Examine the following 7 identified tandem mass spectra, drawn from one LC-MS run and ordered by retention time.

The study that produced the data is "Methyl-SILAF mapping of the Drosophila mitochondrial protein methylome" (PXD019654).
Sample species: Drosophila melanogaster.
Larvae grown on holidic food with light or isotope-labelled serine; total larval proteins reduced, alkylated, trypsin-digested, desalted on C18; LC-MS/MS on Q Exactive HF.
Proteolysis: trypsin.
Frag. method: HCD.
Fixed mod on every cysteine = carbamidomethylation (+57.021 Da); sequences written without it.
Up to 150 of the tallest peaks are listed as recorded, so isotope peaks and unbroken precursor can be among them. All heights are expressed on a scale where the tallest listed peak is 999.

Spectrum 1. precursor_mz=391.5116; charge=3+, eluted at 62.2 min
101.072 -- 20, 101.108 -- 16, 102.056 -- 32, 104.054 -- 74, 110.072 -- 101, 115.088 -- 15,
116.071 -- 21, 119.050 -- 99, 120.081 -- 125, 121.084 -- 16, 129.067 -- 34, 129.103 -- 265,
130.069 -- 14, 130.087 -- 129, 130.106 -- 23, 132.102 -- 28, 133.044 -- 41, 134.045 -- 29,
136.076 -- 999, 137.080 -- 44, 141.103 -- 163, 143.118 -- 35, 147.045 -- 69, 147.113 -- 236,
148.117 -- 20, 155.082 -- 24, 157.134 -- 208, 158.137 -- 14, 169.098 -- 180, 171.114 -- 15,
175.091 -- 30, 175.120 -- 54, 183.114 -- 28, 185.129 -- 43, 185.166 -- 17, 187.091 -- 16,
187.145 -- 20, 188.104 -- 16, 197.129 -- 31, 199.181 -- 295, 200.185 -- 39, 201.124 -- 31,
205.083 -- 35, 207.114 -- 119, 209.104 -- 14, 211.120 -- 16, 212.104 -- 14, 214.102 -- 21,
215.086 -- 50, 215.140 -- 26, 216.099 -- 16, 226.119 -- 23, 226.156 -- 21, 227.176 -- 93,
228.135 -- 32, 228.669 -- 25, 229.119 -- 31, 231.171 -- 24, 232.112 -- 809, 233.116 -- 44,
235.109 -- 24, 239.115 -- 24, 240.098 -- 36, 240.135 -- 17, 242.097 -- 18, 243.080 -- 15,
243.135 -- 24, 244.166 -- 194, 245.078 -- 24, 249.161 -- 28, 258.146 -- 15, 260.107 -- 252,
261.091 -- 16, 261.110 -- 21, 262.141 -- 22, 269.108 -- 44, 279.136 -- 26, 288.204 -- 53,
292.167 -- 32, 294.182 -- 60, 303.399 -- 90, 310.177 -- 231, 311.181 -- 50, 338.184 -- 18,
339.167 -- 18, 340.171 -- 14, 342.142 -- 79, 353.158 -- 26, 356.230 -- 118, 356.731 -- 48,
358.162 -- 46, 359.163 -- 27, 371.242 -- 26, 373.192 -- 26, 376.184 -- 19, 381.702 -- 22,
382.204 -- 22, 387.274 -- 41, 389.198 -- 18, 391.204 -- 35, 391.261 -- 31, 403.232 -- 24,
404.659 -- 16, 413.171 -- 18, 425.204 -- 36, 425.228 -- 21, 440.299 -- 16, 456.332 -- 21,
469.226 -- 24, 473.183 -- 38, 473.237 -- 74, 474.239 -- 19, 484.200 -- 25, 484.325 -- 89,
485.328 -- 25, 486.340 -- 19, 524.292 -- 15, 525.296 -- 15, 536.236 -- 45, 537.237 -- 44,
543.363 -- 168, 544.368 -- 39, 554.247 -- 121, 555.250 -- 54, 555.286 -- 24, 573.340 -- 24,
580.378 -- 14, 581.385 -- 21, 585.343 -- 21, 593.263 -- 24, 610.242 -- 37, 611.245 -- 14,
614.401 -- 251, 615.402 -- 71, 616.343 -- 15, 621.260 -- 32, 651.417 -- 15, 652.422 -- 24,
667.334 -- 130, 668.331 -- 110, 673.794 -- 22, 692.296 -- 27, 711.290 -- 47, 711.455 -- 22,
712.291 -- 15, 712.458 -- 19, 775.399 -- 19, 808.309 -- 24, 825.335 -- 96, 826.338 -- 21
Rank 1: YAINTHMHAD
Match probability: 0.95
Mods: none
Explained intensity: 20%
Bond coverage: 7 of 9
Order not fixed by the main ion series: Y1-A2, A9-D10
Ion assignments: 136.076 = immonium Y, 207.114 = a2, 110.072 = immonium H, 825.335 = y7, 342.142 = y3, 104.054 = immonium M, 711.290 = y6, 137.080 = immonium Y M+1, 473.183 = y4, 610.242 = y5, 205.083 = y2, 353.158 = int(NTH), 484.200 = int(NTHM), 808.309 = y7-NH3, 235.109 = b2, 826.338 = y7 M+1, 413.171 = y7++, 404.659 = y7-NH3++, 712.291 = y6 M+1, 611.245 = y5 M+1

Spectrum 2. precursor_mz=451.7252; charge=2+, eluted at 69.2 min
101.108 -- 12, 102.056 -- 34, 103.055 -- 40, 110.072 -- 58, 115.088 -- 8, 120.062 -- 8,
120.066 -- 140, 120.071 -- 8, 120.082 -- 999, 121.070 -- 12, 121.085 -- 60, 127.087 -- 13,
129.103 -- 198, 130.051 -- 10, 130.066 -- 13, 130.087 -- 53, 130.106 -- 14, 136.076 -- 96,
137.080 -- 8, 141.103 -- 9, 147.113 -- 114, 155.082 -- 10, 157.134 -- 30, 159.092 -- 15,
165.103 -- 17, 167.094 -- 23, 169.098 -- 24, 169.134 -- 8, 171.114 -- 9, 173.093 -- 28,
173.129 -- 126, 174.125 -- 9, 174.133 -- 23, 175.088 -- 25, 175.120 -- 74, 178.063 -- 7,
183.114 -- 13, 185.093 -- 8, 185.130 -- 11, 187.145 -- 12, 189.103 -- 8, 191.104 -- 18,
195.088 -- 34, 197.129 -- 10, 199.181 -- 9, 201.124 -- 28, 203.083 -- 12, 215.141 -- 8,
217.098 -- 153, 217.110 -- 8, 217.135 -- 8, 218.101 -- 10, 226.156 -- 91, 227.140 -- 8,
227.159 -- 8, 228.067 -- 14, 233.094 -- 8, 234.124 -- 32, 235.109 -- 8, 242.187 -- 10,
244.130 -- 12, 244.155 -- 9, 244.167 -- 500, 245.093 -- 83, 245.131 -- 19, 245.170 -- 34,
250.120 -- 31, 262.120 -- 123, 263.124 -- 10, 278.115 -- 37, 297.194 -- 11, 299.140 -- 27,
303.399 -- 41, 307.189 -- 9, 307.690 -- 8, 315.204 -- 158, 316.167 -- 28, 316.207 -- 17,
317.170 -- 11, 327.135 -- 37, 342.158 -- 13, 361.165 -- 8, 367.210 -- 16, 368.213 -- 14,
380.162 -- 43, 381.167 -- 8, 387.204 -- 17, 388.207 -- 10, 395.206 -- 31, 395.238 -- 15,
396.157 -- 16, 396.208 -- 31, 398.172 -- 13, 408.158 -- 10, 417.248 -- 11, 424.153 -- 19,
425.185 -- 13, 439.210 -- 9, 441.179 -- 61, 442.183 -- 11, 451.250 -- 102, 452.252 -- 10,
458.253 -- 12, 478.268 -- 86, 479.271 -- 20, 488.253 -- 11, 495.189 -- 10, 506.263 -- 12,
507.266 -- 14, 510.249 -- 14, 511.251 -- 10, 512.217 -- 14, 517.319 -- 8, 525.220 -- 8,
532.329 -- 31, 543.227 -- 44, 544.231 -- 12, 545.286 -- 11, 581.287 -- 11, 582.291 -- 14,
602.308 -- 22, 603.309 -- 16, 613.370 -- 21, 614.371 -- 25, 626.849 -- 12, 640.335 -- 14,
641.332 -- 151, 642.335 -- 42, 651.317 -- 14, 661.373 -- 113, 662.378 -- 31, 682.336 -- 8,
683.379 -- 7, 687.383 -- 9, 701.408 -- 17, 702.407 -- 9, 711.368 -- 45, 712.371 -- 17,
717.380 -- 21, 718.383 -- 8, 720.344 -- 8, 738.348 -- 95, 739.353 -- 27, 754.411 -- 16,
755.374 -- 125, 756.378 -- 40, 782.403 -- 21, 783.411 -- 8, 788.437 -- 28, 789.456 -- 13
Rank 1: FNYYAPK
Match probability: 0.99
Mods: none
Explained intensity: 60%
Bond coverage: 6 of 6
Order not fixed by the main ion series: none
Ion assignments: 120.082 = immonium F, 244.167 = y2, 129.103 = y1-H2O, 315.204 = y3, 641.332 = y5, 755.374 = y6, 262.120 = b2, 147.113 = y1, 136.076 = immonium Y, 738.348 = y6-NH3, 226.156 = y2-H2O, 478.268 = y4, 245.093 = b2-NH3, 441.179 = int(NYY), 121.085 = immonium F M+1, 130.087 = y1-NH3, 642.335 = y5 M+1, 756.378 = y6 M+1, 278.115 = int(NY), 327.135 = int(YY), 245.170 = y2 M+1, 234.124 = a2, 250.120 = int(NY-CO), 739.353 = y6-NH3 M+1, 299.140 = int(YY-CO), 169.098 = int(AP), 479.271 = y4 M+1, 316.207 = y3 M+1, 512.217 = int(NYYA), 425.185 = b3, 398.172 = int(YYA), 101.108 = immonium K, 442.183 = int(NYY) M+1, 297.194 = y3-H2O, 408.158 = b3-NH3, 263.124 = b2 M+1, 141.103 = int(AP-CO), 227.159 = y2-H2O M+1, 227.140 = y2-NH3, 235.109 = int(YA), 137.080 = immonium Y M+1

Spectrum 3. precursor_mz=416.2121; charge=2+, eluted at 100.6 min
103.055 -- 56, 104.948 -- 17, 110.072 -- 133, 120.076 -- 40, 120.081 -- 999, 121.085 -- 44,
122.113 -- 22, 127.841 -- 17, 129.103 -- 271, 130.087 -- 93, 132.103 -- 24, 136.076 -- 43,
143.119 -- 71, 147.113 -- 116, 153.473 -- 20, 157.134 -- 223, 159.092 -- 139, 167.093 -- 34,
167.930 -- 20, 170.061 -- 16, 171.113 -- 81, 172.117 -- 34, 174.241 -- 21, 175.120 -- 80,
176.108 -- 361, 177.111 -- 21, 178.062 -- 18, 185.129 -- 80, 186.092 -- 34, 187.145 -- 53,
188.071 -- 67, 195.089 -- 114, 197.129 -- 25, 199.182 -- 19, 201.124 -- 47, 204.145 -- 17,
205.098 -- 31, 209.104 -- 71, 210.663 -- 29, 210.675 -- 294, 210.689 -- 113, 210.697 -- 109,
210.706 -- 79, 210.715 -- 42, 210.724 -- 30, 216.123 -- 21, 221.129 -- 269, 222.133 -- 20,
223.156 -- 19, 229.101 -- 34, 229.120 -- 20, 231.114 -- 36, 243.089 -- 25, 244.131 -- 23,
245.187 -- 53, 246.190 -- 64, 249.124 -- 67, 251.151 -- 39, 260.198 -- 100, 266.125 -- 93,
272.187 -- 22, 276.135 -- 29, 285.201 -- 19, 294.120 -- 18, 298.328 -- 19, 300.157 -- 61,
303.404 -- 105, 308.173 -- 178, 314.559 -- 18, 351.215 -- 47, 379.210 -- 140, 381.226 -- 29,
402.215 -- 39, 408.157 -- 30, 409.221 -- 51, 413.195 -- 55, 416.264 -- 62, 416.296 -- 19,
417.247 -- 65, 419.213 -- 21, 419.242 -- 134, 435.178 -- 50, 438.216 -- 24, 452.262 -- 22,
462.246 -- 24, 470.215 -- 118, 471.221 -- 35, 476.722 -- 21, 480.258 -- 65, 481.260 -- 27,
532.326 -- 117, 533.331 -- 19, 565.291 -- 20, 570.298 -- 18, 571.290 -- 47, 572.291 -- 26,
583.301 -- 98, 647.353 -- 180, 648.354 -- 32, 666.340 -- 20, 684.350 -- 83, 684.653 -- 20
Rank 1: FTIGHAW
Match probability: 0.95
Mods: none
Explained intensity: 36%
Bond coverage: 6 of 6
Order not fixed by the main ion series: none
Ion assignments: 120.081 = immonium F, 221.129 = a2, 308.173 = int(IGH), 379.210 = int(IGHA), 159.092 = immonium W, 110.072 = immonium H, 470.215 = y4, 583.301 = y5, 266.125 = int(GHA), 684.350 = y6, 249.124 = b2, 413.195 = y3, 409.221 = int(TIGH), 121.085 = immonium F M+1, 231.114 = b2-H2O, 471.221 = y4 M+1, 205.098 = y1, 276.135 = y2, 222.133 = a2 M+1, 666.340 = y6-H2O

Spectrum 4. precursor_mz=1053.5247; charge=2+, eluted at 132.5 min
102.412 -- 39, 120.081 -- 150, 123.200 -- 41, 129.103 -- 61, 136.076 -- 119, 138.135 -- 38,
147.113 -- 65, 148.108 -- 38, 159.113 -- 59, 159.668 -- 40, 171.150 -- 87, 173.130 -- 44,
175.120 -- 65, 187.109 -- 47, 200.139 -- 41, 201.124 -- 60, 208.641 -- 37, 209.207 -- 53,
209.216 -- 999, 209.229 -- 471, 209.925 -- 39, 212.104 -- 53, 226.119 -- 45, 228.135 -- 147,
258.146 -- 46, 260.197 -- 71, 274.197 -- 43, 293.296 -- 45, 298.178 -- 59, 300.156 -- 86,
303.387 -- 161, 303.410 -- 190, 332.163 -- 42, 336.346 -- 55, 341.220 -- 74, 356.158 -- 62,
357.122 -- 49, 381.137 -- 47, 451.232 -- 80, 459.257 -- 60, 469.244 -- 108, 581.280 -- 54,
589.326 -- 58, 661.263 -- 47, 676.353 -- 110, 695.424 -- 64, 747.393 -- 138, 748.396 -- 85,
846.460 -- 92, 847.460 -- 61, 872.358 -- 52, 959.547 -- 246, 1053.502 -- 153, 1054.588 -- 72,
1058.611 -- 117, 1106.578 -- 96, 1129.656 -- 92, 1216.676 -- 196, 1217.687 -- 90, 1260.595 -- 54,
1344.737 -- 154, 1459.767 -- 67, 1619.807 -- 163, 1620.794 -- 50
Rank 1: GTASGICDGASAVIVASEEALK
Match probability: 0.99
Mods: only the fixed ones
Explained intensity: 35%
Bond coverage: 13 of 21
Order not fixed by the main ion series: G1-I6, G9-A10, E18-A20
Ion assignments: 959.547 = y9, 1216.676 = y12, 1619.807 = y16, 1344.737 = y14, 747.393 = y7, 1058.611 = y10, 676.353 = y6, 469.244 = b6-H2O, 1129.656 = y11, 846.460 = y8, 1217.687 = y12 M+1, 748.396 = y7 M+1, 260.197 = y2, 1459.767 = y15, 147.113 = y1, 356.158 = b5-H2O, 129.103 = y1-H2O, 847.460 = y8 M+1, 589.326 = y5, 1260.595 = b14, 212.104 = b3-H2O, 872.358 = b10-H2O, 258.146 = int(SGI)

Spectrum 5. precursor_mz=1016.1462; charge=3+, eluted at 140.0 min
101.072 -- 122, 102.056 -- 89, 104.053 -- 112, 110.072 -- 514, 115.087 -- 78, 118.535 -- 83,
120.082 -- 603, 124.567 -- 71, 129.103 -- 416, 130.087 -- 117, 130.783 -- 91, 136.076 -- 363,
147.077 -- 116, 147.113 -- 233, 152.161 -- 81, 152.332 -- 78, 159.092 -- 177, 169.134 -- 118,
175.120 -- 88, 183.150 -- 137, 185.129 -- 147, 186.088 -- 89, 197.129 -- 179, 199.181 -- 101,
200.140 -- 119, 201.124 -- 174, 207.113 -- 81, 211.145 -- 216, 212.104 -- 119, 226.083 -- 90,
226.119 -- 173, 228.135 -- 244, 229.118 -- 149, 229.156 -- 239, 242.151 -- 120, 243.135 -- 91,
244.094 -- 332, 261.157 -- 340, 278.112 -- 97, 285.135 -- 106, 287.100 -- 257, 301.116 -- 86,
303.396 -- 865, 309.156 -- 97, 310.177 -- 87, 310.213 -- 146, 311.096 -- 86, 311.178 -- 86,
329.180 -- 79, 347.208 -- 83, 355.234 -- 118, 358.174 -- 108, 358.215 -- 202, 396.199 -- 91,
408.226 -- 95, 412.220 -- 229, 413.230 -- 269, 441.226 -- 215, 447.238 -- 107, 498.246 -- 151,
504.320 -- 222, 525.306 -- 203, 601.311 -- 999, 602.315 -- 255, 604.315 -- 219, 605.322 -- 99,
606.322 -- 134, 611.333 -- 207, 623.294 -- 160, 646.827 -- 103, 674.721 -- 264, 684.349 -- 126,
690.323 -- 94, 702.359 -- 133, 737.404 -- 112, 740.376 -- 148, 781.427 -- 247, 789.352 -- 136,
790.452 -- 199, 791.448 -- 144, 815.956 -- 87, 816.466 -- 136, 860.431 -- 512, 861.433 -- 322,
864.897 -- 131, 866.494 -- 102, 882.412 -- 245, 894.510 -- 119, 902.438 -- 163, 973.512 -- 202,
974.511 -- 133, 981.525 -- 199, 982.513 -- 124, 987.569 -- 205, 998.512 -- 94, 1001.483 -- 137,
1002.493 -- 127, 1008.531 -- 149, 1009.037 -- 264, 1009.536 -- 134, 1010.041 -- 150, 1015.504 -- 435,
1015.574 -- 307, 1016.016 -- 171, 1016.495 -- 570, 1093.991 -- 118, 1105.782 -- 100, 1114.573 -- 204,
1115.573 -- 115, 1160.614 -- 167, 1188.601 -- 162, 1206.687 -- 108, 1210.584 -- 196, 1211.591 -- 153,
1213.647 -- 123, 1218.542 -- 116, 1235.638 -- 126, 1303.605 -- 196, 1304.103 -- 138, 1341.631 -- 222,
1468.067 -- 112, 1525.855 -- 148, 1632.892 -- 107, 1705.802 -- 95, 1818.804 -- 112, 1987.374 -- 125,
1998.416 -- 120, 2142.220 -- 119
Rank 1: GVFHGLENFINEANYMSQIGTTPGWGGK and a sodium ion in place of a proton (+21.982 Da), position not fixed by the fragments
Match probability: 0.90
Ion assignments: 601.311 = y6, 120.082 = immonium F, 110.072 = immonium H, 860.431 = y9, 129.103 = a2, 136.076 = immonium Y, 261.157 = y3, 861.433 = y9 M+1, 413.230 = a4, 602.315 = y6 M+1, 147.113 = y1, 441.226 = b4, 611.333 = b6, 1114.573 = b10, 973.512 = y10, 1303.605 = y24++, 159.092 = immonium W, 1188.601 = y12, 498.246 = b5, 740.376 = b7, 1304.103 = y24++ M+1, 1001.483 = b9, 702.359 = y7, 974.511 = y10 M+1, 1002.493 = b9 M+1, 684.349 = y7-H2O, 101.072 = immonium Q, 1093.991 = b19++, 130.087 = y1-NH3, 1218.542 = y22++, 1115.573 = b10 M+1, 1818.804 = y17, 104.053 = immonium M, 447.238 = y4, 690.323 = b12++, 102.056 = immonium E

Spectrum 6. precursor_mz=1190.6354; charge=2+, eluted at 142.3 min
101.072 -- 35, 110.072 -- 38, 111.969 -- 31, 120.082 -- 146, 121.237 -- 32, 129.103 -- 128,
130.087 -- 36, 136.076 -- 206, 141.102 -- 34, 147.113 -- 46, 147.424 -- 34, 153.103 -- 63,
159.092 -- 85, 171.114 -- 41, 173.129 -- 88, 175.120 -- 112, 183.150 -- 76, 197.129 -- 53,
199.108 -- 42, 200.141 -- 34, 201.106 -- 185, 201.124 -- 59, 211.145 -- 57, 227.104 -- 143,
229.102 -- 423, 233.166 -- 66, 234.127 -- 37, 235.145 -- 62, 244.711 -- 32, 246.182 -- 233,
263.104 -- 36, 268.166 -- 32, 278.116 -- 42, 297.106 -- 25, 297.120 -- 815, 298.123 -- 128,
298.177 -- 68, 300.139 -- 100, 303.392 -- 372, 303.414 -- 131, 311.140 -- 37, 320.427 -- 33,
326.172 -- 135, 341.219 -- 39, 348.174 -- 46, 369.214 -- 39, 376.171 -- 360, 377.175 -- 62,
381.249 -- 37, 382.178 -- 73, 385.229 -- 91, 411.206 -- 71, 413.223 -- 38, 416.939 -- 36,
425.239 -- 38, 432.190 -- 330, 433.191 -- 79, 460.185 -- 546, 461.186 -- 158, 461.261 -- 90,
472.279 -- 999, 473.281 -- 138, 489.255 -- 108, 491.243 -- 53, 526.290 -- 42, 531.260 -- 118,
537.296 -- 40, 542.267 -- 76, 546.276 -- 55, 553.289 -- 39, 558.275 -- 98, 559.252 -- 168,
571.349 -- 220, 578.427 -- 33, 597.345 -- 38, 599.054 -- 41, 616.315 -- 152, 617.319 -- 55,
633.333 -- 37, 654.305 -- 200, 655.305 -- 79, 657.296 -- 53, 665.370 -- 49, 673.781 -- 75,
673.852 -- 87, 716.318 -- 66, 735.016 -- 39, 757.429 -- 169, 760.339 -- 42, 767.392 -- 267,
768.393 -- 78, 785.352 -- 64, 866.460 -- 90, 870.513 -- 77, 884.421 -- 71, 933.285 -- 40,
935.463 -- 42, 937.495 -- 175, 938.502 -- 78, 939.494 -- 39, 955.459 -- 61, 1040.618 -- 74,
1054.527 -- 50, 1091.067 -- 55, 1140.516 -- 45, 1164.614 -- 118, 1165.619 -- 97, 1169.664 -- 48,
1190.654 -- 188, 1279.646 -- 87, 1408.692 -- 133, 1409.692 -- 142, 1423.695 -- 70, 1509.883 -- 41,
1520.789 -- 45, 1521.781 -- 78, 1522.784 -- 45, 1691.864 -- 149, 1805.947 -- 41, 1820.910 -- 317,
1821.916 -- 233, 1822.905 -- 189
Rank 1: SIPMFIGNTSYEGLLWVPEVK
Match probability: 0.90
Mods: none
Explained intensity: 30%
Bond coverage: 12 of 20
Order not fixed by the main ion series: S1-I2, M4-I6, G7-N8, T9-Y11, G13-L14, P18-E19
Ion assignments: 472.279 = y4, 376.171 = int(PMF), 246.182 = y2, 571.349 = y5, 136.076 = immonium Y, 757.429 = y6, 1691.864 = y15, 120.082 = immonium F, 473.281 = y4 M+1, 326.172 = int(VPE), 129.103 = y1-H2O, 489.255 = int(IPMF), 558.275 = b5-H2O, 173.129 = a2, 159.092 = immonium W, 1521.781 = y13 M+1, 870.513 = y7, 1040.618 = y9, 411.206 = b4-H2O, 298.177 = b3, 377.175 = int(PMF) M+1, 201.124 = b2, 546.276 = int(PMFIG), 1169.664 = y10, 147.113 = y1, 1522.784 = y13 M+2, 1520.789 = y13, 425.239 = int(VPEV), 130.087 = y1-NH3

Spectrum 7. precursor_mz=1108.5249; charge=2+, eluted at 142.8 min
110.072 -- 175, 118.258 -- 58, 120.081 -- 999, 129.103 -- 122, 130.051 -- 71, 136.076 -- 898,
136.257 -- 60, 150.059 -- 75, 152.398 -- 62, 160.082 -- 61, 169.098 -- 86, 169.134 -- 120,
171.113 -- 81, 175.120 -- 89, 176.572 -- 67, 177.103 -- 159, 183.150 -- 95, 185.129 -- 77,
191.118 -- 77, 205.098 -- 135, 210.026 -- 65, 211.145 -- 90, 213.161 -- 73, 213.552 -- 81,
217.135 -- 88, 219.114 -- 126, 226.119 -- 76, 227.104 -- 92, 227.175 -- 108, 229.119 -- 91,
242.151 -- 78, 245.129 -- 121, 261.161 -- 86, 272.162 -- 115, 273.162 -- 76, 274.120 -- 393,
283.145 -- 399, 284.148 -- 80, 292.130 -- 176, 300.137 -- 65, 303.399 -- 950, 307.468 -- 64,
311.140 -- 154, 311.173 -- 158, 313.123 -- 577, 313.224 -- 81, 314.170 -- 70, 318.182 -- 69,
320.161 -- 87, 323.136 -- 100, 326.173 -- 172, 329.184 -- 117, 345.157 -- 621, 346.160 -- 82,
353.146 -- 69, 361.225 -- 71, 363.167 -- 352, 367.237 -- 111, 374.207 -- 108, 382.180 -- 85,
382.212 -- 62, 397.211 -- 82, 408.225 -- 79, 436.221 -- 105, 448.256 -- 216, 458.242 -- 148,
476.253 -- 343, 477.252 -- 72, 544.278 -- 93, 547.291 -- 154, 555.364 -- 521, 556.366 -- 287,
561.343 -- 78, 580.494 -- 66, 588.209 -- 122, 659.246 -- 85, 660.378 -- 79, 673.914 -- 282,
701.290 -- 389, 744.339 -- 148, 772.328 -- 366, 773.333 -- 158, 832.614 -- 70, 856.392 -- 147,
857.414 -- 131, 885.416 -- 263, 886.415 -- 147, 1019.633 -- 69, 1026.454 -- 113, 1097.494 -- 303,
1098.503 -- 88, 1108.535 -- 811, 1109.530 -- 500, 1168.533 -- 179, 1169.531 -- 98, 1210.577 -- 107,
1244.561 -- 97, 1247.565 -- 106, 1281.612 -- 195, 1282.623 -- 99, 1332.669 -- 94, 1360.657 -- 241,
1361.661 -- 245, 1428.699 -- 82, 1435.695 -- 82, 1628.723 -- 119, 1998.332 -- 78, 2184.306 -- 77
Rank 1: GFSAILAGDYDHLPEVAFYM
Match probability: 0.90
Mods: none
Explained intensity: 38%
Bond coverage: 9 of 19
Order not fixed by the main ion series: G1-F2, L6-A7, G8-H12, P14-F18
Ion assignments: 120.081 = immonium F, 136.076 = immonium Y, 345.157 = b4-H2O, 313.123 = y2, 274.120 = b3-H2O, 363.167 = b4, 476.253 = b5, 1361.661 = b13 M+1, 1360.657 = b13, 448.256 = a5, 292.130 = b3, 110.072 = immonium H, 326.173 = int(PEV), 177.103 = a2, 458.242 = b5-H2O, 856.392 = y7, 205.098 = b2, 272.162 = int(SAI), 1247.565 = b12, 1332.669 = a13, 544.278 = int(PEVAF), 382.180 = int(AFY), 346.160 = b4-H2O M+1, 397.211 = int(PEVA), 660.378 = b7, 242.151 = int(LAG), 150.059 = y1, 477.252 = b5 M+1, 318.182 = int(VAF)